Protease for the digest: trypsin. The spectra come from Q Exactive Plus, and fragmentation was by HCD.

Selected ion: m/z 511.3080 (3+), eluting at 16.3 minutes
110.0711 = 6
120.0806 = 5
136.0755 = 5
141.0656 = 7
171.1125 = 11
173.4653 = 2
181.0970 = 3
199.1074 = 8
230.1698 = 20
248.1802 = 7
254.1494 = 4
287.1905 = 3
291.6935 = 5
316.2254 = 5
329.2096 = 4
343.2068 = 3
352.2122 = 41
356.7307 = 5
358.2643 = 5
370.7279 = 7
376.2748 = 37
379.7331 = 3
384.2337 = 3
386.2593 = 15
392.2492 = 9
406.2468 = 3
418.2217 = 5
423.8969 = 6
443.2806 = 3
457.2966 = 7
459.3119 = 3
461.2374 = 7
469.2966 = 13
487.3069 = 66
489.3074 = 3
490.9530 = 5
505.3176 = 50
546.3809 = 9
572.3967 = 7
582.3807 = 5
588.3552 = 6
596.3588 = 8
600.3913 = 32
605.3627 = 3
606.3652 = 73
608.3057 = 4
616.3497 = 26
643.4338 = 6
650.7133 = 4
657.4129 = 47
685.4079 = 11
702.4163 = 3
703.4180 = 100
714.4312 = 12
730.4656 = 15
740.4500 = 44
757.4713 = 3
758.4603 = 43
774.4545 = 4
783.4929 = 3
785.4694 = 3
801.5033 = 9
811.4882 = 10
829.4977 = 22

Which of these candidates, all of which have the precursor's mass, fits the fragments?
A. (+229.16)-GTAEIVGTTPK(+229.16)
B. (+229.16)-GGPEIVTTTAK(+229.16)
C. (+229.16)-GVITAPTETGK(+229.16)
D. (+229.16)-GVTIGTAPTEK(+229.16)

(D)

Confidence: high, 99%
Ion assignments:
y1	376.2748
y2	505.3176
y3	606.3652
y4	703.4180
y4(2+)	352.2122
y5	774.4545
b1	287.1905
b2	386.2593
b3	487.3069
b4	600.3913
b5	657.4129
b6	758.4603
b7	829.4977
y3-H2O	588.3552
y4-H2O	685.4079
y4-H2O(2+)	343.2068
b3-H2O	469.2966
b4-H2O	582.3807
b6-H2O	740.4500
b7-H2O	811.4882
a2	358.2643
a3	459.3119
a4	572.3967
a6	730.4656
a7	801.5033
int(IG)	171.1125
int(PT-H2O)	181.0970
int(PT)	199.1074
whole tag	230.1698